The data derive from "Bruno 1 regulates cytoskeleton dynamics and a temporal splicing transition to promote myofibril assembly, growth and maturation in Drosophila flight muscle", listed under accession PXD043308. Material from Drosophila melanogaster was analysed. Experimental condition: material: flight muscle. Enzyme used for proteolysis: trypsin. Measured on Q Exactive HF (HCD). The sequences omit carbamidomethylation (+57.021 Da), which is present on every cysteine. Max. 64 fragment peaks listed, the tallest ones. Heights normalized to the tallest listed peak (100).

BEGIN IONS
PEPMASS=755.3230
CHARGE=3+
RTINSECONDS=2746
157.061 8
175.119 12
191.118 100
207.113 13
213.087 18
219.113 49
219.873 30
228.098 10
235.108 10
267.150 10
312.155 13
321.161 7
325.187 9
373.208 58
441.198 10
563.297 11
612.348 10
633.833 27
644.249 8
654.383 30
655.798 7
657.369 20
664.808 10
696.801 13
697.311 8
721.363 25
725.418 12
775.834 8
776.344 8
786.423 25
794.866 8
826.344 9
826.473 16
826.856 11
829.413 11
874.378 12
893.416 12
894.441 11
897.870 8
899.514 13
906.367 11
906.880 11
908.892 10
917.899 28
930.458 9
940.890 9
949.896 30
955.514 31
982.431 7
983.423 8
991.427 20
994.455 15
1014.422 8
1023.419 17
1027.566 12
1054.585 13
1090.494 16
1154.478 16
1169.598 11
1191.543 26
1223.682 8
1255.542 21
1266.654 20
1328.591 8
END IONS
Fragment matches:
* 191.118 = a2
* 219.113 = b2
* 949.896 = y18^2+
* 1191.543 = y12-CH4SO
* 721.363 = y7
* 1255.542 = y12
* 657.369 = y7-CH4SO
* 991.427 = b9-H2O
* 1023.419 = y19^2+
* 1090.494 = y11-CH4SO
* 1154.478 = y11
* 994.455 = y10
* 696.801 = y13^2+
* 175.119 = y1
* 893.416 = y9
* 874.378 = y17-CH4SO^2+
* 906.367 = y17^2+
* 829.413 = y9-CH4SO
* 563.297 = y5
* 930.458 = y10-CH4SO
* 940.890 = y18-H2O^2+
* 775.834 = y15^2+
* 1014.422 = y19-H2O^2+
* 1328.591 = y13-CH4SO
* 897.870 = y17-NH3^2+
Leading candidate: AFFSCTSAHTCTGDGTAM(ox)VAR 99%
Modifications: oxidation on M18; Calculated monoisotopic mass: 2262.9456 Da; Mass error: +0.7 ppm; Matched intensity: 46%; From protein: Succinate dehydrogenase [ubiquinone] flavoprotein subunit, mitochondrial (SdhA, Q94523)